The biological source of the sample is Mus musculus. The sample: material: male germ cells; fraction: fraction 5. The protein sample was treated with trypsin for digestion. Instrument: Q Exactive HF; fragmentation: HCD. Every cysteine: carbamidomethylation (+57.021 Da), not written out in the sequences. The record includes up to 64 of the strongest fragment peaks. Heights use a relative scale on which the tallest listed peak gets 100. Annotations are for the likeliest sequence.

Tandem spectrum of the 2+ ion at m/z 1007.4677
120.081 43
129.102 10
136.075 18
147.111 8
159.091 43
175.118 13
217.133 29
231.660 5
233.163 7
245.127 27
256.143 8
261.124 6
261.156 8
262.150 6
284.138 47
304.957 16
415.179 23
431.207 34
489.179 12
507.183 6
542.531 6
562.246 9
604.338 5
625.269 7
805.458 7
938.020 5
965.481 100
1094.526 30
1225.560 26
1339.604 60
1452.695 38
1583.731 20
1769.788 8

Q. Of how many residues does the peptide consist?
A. Residues: 17.

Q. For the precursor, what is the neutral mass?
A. Evaluating 2 × (m/z − 1.00728) gives 2012.921 Da.

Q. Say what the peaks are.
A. 120.081 [imm. F], 136.075 [imm. Y], 159.091 [imm. W], 175.118 [y1], 217.133 [a2], 245.127 [b2], 256.143 [int PW-CO], 261.124 [int PY], 284.138 [int PW], 415.179 [int PWM], 431.207 [b3], 562.246 [b4], 965.481 [y9], 1094.526 [y10], 1225.560 [y11], 1339.604 [y12], 1452.695 [y13], 1583.731 [y14], 1769.788 [y15]

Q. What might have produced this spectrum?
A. FPWMLNMEPYTVAGMAR 0.99

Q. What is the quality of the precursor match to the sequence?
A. m/z calculated: 1007.4728. Resulting error: -5.1 ppm.